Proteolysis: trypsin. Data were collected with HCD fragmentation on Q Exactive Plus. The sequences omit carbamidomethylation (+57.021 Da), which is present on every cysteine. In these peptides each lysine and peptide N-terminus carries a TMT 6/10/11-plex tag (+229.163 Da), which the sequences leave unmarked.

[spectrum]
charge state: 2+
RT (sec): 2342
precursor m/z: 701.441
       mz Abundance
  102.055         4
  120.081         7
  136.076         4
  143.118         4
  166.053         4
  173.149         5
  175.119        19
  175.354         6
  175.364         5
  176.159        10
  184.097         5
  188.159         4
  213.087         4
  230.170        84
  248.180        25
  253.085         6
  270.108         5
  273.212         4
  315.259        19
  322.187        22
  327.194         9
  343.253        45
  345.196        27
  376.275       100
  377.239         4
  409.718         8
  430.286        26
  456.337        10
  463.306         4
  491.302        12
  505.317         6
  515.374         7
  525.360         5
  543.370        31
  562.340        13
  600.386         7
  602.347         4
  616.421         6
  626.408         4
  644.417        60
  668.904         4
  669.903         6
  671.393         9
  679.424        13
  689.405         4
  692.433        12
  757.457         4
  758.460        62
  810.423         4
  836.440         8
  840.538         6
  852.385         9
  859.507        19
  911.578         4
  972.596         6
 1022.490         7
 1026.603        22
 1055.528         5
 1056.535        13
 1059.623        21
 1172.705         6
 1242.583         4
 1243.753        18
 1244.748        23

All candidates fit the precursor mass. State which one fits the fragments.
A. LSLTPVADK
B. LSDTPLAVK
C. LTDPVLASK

The answer is A. For the b and y ions, the match counts are 14 for A, 6 for B and 5 for C.

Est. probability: 0.99
Fragment matches:
m/z 376.275: y1
m/z 491.302: y2
m/z 562.340: y3
m/z 758.460: y5
m/z 859.507: y6
m/z 972.596: y7
m/z 1059.623: y8
m/z 343.253: b1
m/z 430.286: b2
m/z 543.370: b3
m/z 644.417: b4
m/z 840.538: b6
m/z 911.578: b7
m/z 1026.603: b8
m/z 525.360: b3-H2O
m/z 626.408: b4-H2O
m/z 315.259: a1
m/z 515.374: a3
m/z 616.421: a4
m/z 692.433: prec-H2O++
m/z 230.170: whole tag